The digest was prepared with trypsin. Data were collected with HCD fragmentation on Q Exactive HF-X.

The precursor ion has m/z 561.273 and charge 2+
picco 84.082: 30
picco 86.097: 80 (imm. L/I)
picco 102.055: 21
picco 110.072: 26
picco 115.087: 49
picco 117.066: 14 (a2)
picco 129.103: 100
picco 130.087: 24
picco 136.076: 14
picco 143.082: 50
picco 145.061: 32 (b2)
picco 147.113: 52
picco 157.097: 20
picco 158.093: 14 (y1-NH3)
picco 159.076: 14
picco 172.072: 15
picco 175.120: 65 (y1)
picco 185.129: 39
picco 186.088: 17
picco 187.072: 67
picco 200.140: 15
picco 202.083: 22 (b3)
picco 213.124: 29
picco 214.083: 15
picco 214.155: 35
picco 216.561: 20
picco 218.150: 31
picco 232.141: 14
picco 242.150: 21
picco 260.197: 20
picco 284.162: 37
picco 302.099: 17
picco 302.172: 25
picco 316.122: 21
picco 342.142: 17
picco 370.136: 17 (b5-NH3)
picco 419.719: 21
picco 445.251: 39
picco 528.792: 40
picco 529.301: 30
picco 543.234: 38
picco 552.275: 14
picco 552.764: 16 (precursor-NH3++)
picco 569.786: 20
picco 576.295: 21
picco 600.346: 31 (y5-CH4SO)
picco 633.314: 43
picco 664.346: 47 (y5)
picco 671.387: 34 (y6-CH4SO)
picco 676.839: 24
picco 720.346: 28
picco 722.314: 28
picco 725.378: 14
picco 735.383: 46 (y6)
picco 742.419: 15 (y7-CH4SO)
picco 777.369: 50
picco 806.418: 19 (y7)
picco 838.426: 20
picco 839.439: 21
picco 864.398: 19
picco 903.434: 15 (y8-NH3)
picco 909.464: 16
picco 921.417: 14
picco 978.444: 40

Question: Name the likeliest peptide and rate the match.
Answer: SGGNAATM(+15.99)QLR
Posterior probability: 99%

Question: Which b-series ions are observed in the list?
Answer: b2 and b3.